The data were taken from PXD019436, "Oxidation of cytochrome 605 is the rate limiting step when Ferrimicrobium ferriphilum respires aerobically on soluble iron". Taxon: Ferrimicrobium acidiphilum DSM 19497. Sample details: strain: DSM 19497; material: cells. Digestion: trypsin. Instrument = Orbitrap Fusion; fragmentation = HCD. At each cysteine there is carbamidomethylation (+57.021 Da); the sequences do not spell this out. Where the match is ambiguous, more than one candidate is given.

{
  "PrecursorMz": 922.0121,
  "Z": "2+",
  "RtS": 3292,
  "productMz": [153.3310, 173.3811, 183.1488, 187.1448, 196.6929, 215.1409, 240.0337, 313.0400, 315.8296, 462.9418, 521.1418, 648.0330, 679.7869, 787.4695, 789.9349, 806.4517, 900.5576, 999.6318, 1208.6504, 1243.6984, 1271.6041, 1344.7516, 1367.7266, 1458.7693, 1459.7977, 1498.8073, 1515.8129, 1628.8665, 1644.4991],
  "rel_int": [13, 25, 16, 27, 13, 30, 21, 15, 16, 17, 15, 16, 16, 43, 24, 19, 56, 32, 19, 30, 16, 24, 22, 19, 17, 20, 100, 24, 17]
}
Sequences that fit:
1. TLIGNTDEVLSALDLLR [confident]
Calculated monoisotopic mass: 1842.0098 Da
Matched intensity: 59%
Bond coverage: 8 of 16
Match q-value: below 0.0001
Protein match: Transglutaminase-like superfamily protein (FEAC_01610, A0A0D8FYK6)
Residues: 119-135
Marked peaks:
a2	187.1448
b2	215.1409
y7	787.4695
y15-NH3 2+	806.4517
y8	900.5576
y9	999.6318
y11	1243.6984
y12	1344.7516
y13	1458.7693
y14-NH3	1498.8073
y14	1515.8129
y15	1628.8665